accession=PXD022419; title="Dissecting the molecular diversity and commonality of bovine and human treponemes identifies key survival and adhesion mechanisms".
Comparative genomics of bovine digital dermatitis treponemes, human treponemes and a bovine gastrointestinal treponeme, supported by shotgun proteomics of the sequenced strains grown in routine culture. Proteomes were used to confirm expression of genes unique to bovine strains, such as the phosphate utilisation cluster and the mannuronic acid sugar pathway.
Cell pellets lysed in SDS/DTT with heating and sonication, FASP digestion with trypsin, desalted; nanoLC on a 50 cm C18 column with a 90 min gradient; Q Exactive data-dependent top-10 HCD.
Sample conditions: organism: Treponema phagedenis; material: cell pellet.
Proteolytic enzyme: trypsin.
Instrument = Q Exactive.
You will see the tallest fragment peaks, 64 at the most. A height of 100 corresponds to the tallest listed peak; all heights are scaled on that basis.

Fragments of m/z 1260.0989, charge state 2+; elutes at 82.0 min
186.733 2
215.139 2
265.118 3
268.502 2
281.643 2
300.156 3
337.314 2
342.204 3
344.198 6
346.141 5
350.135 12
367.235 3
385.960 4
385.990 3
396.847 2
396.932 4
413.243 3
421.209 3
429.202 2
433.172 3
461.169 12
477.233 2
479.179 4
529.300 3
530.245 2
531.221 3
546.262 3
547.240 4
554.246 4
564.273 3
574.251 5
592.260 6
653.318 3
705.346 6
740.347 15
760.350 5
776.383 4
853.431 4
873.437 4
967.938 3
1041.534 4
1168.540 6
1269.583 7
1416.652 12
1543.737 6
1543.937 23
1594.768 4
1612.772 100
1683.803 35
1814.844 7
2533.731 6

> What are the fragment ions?
y4 554.246
y5 653.318
y6 740.347
y7 853.431
y10 1168.540
y11 1269.583
y12 1416.652
y14 1612.772
y15 1683.803
y16 1814.844
b4 479.179
b5 592.260
b6 705.346
y3-H2O 421.209
y14-H2O 1594.768
b3-H2O 346.141
b4-H2O 461.169
b5-H2O 574.251
a2 265.118
int. ADL 300.156
int. DLL 342.204
int. PVF 344.198
int. YAD 350.135
int. ADLL 413.243

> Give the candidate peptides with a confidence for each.
EYADLLMAPVFTGEELSVDEYK 0.99

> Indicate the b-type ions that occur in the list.
b4, b5 and b6.

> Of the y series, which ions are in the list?
y4, y5, y6, y7, y10, y11, y12, y14, y15 and y16.